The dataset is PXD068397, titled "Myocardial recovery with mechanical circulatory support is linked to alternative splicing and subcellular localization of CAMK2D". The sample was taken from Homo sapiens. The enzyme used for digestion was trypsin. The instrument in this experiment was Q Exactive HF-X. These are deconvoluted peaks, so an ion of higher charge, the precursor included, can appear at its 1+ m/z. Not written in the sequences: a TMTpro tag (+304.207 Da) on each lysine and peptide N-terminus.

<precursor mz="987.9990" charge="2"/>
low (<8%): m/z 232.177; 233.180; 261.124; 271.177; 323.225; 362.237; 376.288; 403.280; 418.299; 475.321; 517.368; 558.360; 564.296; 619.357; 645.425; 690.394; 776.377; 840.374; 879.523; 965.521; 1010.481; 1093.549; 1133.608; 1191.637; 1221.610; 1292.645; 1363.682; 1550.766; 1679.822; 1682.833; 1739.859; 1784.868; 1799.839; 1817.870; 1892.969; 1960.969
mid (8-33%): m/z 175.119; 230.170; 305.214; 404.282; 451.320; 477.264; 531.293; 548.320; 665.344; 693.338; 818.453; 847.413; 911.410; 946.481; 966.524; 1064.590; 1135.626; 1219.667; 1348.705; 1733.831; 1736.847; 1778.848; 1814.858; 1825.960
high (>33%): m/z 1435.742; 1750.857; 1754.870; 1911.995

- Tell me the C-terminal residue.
  Residue: arginine (R).

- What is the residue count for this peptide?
  Number of residues: 16.

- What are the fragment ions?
  175.119 y1, 548.320 y4, 619.357 y5, 690.394 y6, 818.453 y8, 965.521 y9, 1064.590 y10, 1135.626 y11, 362.237 b1, 477.264 b2, 564.296 b3, 693.338 b4, 840.374 b5, 911.410 b6, 1010.481 b7, 271.177 y2-NH3, 531.293 y4-NH3, 776.377 b5-CH4SO, 847.413 b6-CH4SO, 946.481 b7-CH4SO, 1093.549 b8-CH4SO, 1221.610 b10-CH4SO, 1292.645 b11-CH4SO, 1363.682 b12-CH4SO, 665.344 a4, 305.214 cleaved tag

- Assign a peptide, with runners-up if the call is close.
  GDSEM(+15.99)AVFGAAAPYLR, almost certain

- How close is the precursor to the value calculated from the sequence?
  Compared with the calculated m/z (987.9994), the error amounts to -0.4 ppm.

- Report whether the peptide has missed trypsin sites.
  None present.

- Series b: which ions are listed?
  b1, b2, b3, b4, b5, b6 and b7.

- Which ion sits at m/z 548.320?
  m/z 548.320 is due to y4, that is, the last 4 residues (PYLR), charge 1+.